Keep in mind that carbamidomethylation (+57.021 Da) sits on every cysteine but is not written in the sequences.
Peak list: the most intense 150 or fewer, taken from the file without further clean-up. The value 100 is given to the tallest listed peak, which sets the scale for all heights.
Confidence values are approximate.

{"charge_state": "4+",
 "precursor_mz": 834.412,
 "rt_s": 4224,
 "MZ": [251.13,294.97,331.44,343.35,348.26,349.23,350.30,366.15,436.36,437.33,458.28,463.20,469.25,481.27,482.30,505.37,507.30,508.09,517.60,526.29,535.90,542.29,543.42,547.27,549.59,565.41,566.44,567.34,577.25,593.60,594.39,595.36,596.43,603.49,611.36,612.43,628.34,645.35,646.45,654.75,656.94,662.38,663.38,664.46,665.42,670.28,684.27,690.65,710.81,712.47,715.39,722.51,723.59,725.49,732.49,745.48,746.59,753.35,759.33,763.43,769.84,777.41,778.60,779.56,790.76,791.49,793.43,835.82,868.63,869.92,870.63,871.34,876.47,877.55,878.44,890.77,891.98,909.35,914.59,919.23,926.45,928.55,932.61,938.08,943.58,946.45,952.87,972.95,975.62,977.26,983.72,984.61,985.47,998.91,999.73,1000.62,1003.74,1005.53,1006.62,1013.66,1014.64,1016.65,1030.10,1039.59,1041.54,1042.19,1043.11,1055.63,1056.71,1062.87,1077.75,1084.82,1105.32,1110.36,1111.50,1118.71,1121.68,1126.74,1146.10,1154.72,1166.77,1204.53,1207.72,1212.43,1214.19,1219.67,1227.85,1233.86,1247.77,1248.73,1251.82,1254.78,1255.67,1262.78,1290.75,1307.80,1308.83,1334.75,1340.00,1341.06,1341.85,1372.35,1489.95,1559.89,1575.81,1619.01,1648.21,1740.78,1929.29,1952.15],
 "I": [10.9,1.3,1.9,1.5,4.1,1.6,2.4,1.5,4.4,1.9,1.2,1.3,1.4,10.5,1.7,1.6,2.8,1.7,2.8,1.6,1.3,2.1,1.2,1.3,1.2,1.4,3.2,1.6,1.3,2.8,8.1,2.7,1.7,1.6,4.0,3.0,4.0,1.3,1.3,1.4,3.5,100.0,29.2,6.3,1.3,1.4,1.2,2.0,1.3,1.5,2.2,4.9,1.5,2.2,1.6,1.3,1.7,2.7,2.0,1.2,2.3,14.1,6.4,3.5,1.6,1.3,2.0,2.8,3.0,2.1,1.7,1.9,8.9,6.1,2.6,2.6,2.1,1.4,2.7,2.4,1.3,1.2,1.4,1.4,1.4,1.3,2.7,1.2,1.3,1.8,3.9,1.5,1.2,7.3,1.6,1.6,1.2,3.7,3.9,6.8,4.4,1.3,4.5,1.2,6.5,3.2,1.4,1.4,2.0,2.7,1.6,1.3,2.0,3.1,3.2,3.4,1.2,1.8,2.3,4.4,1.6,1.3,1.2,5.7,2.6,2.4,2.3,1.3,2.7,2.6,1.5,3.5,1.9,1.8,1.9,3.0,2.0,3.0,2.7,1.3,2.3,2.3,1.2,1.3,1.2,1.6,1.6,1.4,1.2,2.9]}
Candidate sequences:
1) HLDDLKGTFAQLSELHCDKLHVDPENFR (0.99)
Modifications: only the fixed ones
Molecular formula: C146H224N42O46S
Calculated monoisotopic mass: 3333.6201 Da
Cleavages seen: 13 of 27
Neutral mass: 3333.619 Da
Order not fixed by the main ion series: H1-L2, G7-F9, A10-C17, P24-E25, N26-R28
Matched peaks: b2 = 251.13; b3-H2O = 348.26; y3 = 436.36; b4 = 481.27; b4 13C = 482.30; y8 2+ = 507.30; b5 = 594.39; b5 13C = 595.36; y5 = 662.38; y5 13C = 663.38; b6 = 722.51; b6 13C = 723.59; y6 = 777.41; y7 = 876.47; y7 13C = 877.55; b17 2+ = 983.72; y8 = 1013.66; y8 13C = 1014.64; b19 2+ = 1105.32; y19 2+ = 1154.72; y10 = 1254.78; y10 13C = 1255.67

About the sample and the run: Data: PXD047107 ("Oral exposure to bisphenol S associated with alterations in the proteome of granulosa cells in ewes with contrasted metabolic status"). The specimen is from Ovis aries. Conditions of this sample: strain: Ile-de-France; material: granulosa cells from preovulatory follicles; fraction: gel band 4. The sample was digested using trypsin. The mass spectrometer used for acquisition was LTQ Orbitrap Velos. Fragment masses are of low resolution, good to about 0.5 m/z.